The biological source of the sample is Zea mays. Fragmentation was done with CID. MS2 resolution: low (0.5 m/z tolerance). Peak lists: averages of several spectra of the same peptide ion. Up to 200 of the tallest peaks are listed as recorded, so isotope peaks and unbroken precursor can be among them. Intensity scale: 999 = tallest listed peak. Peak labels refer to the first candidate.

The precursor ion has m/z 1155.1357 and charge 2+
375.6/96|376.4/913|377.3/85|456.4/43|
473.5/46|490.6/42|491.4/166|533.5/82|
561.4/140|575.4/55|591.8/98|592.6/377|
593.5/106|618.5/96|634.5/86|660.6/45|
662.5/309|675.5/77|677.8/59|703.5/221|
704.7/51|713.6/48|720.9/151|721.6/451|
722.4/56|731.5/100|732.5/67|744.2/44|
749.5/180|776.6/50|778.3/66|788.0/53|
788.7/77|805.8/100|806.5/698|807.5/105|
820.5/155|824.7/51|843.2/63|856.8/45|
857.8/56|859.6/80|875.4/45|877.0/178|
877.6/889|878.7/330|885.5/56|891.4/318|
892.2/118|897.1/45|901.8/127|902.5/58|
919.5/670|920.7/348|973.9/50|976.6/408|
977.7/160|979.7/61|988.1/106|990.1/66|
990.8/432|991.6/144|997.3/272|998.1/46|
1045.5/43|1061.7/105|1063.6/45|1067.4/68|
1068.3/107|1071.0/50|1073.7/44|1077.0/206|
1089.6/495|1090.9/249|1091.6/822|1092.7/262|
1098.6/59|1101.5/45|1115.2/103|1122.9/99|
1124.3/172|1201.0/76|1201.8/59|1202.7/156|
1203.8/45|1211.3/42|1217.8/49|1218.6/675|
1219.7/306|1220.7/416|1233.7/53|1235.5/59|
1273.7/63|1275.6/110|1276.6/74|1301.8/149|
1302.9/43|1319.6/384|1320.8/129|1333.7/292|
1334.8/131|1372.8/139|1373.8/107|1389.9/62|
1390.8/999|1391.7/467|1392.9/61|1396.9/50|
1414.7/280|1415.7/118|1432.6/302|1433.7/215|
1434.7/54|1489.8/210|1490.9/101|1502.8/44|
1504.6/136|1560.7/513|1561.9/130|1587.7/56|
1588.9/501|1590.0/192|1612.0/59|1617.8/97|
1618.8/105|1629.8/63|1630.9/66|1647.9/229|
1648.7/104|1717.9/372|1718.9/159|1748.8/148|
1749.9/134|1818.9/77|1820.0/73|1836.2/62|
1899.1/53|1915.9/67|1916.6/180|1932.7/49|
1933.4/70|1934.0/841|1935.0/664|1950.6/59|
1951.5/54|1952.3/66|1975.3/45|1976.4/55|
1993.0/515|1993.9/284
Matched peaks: 376.4 y(1) +K(tmt); 491.4 y(2) +D; 592.6 y(3) +T; 721.6 y(4) +E; 820.5 y(5) +V; 877.6 y(6) +G; 990.8 y(7) +L; 1091.6 y(8) +T; 1220.7 y(9) +E; 1333.7 y(10) +L; 1390.8 y(11) +G; 1560.7 y(13) +GI; 1647.9 y(14) +S; 1748.8 y(15) +T; 1993.0 y(17) +PF; 997.3 y(17)(2+); 561.4 b(3) +(tmt)-SPF; 662.5 b(4) +T; 749.5 b(5) +S; 806.5 b(6) +G; 919.5 b(7) +I; 976.6 b(8) +G; 1089.6 b(9) +L; 1218.6 b(10) +E; 1319.6 b(11) +T; 1432.6 b(12) +L; 1489.8 b(13) +G; 1588.9 b(14) +V; 1717.9 b(15) +E; 1818.9 b(16) +T; 1934.0 b(17) +D; 575.4 y(3)-NH3; 703.5 y(4)-H2O; 1073.7 y(8)-H2O; 1202.7 y(9)-H2O; 1372.8 y(11)-H2O; 1629.8 y(14)-H2O; 731.5 b(5)-H2O; 1301.8 b(11)-H2O; 1414.7 b(12)-H2O; 1915.9 b(17)-H2O; 533.5 a(3); 634.5 a(4); 778.3 a(6); 1061.7 a(9); 377.3 y(1)+i; 593.5 y(3)+i; 704.7 y(4)-H2O+i; 722.4 y(4)+i; 807.5 b(6)+i; 878.7 y(6)+i; 920.7 b(7)+i; 977.7 b(8)+i; 991.6 y(7)+i; 1092.7 y(8)+i; 1203.8 y(9)-H2O+i; 1219.7 b(10)+i; 1302.9 b(11)-H2O+i; 1320.8 b(11)+i; 1334.8 y(10)+i; 1373.8 y(11)-H2O+i; 1391.7 y(11)+i; 1415.7 b(12)-H2O+i; 1433.7 b(12)+i; 1490.9 b(13)+i; 1590.0 b(14)+i; 1648.7 y(14)+i; 1718.9 b(15)+i; 1749.9 y(15)+i; 1820.0 b(16)+i; 1935.0 b(17)+i; 1993.9 y(17)+i
Likeliest peptide: (tmt)-SPFTSGIGLETLGVETDK(tmt) [0.99]
Elemental formula: C97[13C]8H171N21[15N]2O34
Calculated mass: 2308.2568 Da
Order not shown by the fragments: P2-F3